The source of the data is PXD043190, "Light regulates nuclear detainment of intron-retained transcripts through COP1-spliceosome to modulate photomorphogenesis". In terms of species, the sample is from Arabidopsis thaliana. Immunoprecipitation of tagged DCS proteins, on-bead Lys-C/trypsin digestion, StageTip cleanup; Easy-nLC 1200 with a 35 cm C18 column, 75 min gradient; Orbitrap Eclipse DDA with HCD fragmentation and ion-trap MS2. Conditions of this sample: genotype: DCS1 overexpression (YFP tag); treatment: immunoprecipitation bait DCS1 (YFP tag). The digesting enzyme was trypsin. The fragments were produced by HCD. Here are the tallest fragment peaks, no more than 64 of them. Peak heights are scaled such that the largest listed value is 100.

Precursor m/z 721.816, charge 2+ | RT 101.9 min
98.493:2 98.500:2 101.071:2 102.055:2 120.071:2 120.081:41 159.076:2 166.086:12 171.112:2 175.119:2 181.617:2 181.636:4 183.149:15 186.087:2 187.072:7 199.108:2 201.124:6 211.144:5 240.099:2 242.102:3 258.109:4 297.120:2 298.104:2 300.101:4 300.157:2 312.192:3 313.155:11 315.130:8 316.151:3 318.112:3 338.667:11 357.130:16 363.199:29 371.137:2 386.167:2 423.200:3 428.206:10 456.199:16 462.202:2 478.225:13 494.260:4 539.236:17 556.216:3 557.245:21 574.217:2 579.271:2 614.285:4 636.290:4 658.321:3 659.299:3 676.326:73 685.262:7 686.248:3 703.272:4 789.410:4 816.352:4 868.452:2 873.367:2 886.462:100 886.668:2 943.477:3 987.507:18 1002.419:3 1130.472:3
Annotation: 101.07 is imm(Q), 102.06 is a1, 120.08 is imm(F), 159.08 is a2, 166.09 is y1, 187.07 is b2, 297.12 is internal GQE-H2O, 300.10 is b3-H2O, 300.16 is internal ELG, 313.16 is y2, 315.13 is internal GQE, 318.11 is b3, 371.14 is b4-H2O, 386.17 is internal AGQE, 423.20 is y3-H2O, 556.22 is b6-H2O, 685.26 is b7-H2O, 686.25 is b7-NH3, 703.27 is b7, 816.35 is b8, 1002.42 is b10, 1130.47 is b11
Best match: EGMAGQELGEQFF
Chance of being right: 99%
Next best: none
Calculated mass: 1441.6184 Da
Matched intensity: 23%
Observed mass: 1441.617 Da
Order not shown by the fragments: E1-G2, A4-E7, G9-E10